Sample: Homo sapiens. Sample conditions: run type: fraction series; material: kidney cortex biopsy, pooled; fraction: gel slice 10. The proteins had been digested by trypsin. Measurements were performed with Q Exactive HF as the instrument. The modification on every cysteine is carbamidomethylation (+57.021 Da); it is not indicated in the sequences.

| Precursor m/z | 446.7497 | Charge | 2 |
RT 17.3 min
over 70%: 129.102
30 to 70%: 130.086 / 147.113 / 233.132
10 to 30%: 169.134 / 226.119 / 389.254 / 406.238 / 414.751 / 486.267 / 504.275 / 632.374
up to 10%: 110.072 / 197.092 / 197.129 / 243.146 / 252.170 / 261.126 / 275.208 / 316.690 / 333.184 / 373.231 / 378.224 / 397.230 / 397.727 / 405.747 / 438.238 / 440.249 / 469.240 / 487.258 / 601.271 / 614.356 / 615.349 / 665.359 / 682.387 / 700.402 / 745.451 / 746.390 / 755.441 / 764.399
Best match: M(ox)LKDNKK
Match confidence: 99%
Modifications: oxidation on M1 | Theoretical neutral mass: 891.4848 Da | Mass error: +0.1 ppm | Matched intensity: 75% | Order taken from the database: none
Peaks accounted for:
* 147.113 = y1
* 275.208 = y2
* 389.254 = y3
* 504.275 = y4
* 632.374 = y5
* 316.690 = y5^2+
* 745.451 = y6
* 373.231 = y6^2+
* 261.126 = b2
* 746.390 = b6
* 129.102 = y1-H2O
* 130.086 = y1-NH3
* 486.267 = y4-H2O
* 487.258 = y4-NH3
* 614.356 = y5-H2O
* 615.349 = y5-NH3
* 197.129 = b2-CH4SO
* 440.249 = b4-CH4SO
* 601.271 = b5-NH3
* 682.387 = b6-CH4SO
* 233.132 = a2
* 414.751 = parent-CH4SO^2+
* 438.238 = parent-NH3^2+
* 243.146 = internal NK